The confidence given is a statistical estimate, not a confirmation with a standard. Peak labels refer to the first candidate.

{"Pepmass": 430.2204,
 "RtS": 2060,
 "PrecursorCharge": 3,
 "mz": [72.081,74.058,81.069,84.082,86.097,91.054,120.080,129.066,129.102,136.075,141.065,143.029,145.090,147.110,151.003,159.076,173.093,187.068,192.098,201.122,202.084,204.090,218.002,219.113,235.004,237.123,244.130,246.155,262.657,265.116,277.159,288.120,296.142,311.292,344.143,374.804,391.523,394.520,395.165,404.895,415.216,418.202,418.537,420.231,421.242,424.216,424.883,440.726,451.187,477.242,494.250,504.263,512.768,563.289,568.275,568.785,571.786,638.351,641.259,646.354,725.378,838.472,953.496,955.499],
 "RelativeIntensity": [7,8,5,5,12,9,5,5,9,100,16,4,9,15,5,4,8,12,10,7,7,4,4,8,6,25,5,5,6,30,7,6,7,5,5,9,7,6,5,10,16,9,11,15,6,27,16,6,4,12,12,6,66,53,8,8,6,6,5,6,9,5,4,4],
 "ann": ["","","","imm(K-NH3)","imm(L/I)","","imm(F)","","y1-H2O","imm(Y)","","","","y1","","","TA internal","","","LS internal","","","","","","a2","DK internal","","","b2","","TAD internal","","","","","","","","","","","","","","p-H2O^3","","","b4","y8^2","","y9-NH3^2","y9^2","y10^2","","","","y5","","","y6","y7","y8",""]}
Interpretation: YTADLSDKFTK (99%)
Chemical formula: C58H89N13O20; Theoretical neutral mass: 1287.6347 Da; Error: +3.6 ppm; Matched intensity: 57%; Bond coverage: 7 of 10; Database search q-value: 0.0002; From protein: Probable 6-phosphogluconolactonase (L484_001657, W9QUG6); Observed mass: 1287.639 Da

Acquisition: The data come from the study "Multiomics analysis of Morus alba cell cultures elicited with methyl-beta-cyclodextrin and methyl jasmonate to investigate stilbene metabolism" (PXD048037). This one is from Morus alba. Sample details: material: suspension culture cells; extract: total protein, phenol extraction, tryptic digest. Protein digestion was performed with trypsin. Acquisition details: instrument 6550 iFunnel Q-TOF LC/MS, fragmentation CID.